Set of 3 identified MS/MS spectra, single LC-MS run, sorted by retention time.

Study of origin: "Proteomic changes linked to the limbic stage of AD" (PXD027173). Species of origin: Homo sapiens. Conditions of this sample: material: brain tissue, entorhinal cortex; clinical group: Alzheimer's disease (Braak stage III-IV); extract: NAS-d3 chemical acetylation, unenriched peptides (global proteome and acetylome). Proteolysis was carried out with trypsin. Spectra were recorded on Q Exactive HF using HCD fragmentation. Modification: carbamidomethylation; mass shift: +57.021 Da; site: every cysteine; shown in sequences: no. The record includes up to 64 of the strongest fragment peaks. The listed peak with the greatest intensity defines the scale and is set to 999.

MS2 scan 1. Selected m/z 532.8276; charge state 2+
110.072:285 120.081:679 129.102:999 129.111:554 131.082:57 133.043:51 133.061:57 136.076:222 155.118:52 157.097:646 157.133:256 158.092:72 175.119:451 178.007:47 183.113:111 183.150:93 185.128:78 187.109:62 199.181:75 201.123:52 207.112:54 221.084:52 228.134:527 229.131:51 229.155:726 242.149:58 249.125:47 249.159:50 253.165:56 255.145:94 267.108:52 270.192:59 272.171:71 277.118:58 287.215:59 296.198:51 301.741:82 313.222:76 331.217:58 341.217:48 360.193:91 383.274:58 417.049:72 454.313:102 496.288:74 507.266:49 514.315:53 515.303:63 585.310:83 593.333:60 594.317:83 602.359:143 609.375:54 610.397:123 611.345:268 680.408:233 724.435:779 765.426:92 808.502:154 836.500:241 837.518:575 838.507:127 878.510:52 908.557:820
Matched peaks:
229.155 y2 +PL
611.345 y5 +RPE
724.435 y6 +L
837.518 y7 +L
908.557 y8 +A
157.097 b2 +GV
228.134 b3 +A
341.217 b4 +L
610.397 b6 +LR
836.500 b8 +PE
129.102 a2
313.222 a4
808.502 a8
157.133 AL-CO internal
185.128 AL internal
270.192 LR internal
383.274 LLR internal
454.313 ALLR internal
496.288 LRPE internal
Best match: GVALLRPEPL, firm
Modifications: none; Share of listed intensity explained: 57%; Bond coverage: 6 of 9; Source protein: Phosphatidylserine lipase ABHD16A (ABHD16A, O95870); Observed mass: 1063.641 Da

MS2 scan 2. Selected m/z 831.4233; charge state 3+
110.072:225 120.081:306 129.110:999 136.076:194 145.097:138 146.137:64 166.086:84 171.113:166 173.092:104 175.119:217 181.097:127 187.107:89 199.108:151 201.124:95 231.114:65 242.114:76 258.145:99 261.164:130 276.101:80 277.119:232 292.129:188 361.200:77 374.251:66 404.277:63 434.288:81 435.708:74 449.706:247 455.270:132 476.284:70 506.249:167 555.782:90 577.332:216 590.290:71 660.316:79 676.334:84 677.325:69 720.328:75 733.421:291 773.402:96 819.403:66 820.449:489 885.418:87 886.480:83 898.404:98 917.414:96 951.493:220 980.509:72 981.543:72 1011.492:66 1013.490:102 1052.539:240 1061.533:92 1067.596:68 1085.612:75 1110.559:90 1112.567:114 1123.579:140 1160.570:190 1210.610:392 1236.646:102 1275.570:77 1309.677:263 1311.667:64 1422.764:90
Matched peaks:
175.119 y1 +R
476.284 y4 +TSL
577.332 y5 +T
733.421 y7 +GV
820.449 y8 +S
951.493 y9 +M
1052.539 y10 +T
1123.579 y11 +A
1210.610 y12 +S
1309.677 y13 +V
1422.764 y14 +L
1061.533 y20++
173.092 b2 +AT
676.334 b13-H2O++
145.097 a2
258.145 VSA internal
276.101 MSG internal
110.072 imm(H)
136.076 imm(Y)
Best match: ATPTYGDLNHLVSATMSGVTTSLR, firm
Modifications: none; Share of listed intensity explained: 39%; Bond coverage: 13 of 23; Source protein: Tubulin beta-3 chain (TUBB3, Q13509); Observed mass: 2491.248 Da

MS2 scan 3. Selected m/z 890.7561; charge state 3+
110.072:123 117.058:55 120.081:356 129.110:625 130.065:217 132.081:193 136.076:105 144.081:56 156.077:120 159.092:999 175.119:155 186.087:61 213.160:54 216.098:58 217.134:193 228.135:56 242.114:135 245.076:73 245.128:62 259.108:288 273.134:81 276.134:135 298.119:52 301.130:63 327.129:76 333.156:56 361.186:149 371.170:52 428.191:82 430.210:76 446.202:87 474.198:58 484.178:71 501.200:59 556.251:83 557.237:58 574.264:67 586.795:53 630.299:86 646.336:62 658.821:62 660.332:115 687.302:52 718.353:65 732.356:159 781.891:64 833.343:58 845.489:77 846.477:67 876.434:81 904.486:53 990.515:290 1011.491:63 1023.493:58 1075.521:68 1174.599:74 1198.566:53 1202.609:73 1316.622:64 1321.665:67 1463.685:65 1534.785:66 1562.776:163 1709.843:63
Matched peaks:
276.134 y2 +WA
242.114 b3 +SGP
446.202 b5 +FG
574.264 b6 +Q
990.515 b9 +IFR
1202.609 b11 +PD
658.821 b12++ +N
732.356 b13++ +F
1562.776 b14 +V
781.891 b14++
1709.843 b15 +F
371.170 b4-H2O
428.191 b5-H2O
556.251 b6-H2O
557.237 b6-NH3
1011.491 b19-NH3++
1075.521 b21-NH3++
1174.599 a11
1534.785 a14
186.087 GQ internal
216.098 QS internal
217.134 PF-CO internal
245.128 PF internal
273.134 NW-CO internal
301.130 NW internal
327.129 PDN internal
333.156 FGQ internal
361.186 NFV internal
430.210 PFGQ internal
474.198 PDNF internal
120.081 imm(F)
159.092 imm(W)
Best match: SGPFGQIFRPDNFVFGQSGAGNNWA, good
Modifications: none; Share of listed intensity explained: 55%; Bond coverage: 10 of 24; Observed mass: 2669.246 Da